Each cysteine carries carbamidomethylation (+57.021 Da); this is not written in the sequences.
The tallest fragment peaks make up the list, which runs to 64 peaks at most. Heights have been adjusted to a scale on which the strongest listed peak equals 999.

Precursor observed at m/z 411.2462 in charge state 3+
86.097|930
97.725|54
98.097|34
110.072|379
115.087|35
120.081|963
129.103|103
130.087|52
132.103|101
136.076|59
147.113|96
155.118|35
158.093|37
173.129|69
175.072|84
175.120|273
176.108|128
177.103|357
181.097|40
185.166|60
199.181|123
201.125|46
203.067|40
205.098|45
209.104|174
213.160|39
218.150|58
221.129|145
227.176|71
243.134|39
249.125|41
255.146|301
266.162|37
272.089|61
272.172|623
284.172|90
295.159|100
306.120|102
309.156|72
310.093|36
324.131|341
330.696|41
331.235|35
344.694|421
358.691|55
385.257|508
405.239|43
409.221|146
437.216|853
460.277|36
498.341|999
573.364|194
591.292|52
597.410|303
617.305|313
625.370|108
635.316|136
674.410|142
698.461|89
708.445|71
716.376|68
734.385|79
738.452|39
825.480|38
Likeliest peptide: HADLPTVIIPR [firm, 99%]
Formula: C56H94N16O15
Theoretical neutral mass: 1230.7085 Da
Intensity explained: 64%
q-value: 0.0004
Protein: UspA domain-containing protein (NEMVEDRAFT_v1g237410, A7SPH1)
Protein's organism: Nematostella vectensis
Measured neutral mass: 1230.717 Da
Termini: one end was not made by the enzyme
Peak assignments:
mz,ion
175.120,y1
272.172,y2
385.257,y3
498.341,y4
597.410,y5
698.461,y6
209.104,b2
324.131,b3
437.216,b4
635.316,b6
734.385,b7
158.093,y1-NH3
255.146,y2-NH3
306.120,b3-H2O
617.305,b6-H2O
309.156,b6-H2O²⁺
716.376,b7-H2O
358.691,b7-H2O²⁺
409.221,a4
405.239,precursor-H2O³⁺
173.129,int. TV-CO
185.166,int. VI-CO
199.181,int. II-CO
201.125,int. TV
213.160,int. VI
227.176,int. II
86.097,imm(L/I)
110.072,imm(H)

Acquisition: The specimen is from Nematostella vectensis. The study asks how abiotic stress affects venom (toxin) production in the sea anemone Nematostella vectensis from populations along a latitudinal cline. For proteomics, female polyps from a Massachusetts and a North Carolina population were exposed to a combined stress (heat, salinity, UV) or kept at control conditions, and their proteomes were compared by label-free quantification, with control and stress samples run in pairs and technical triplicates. The sample: material: whole polyps (3 females pooled); strain: North Carolina population; treatment: control (20 °C, normal conditions). Protease for the digest: trypsin. The instrument in this experiment was Q Exactive; ions were fragmented by HCD.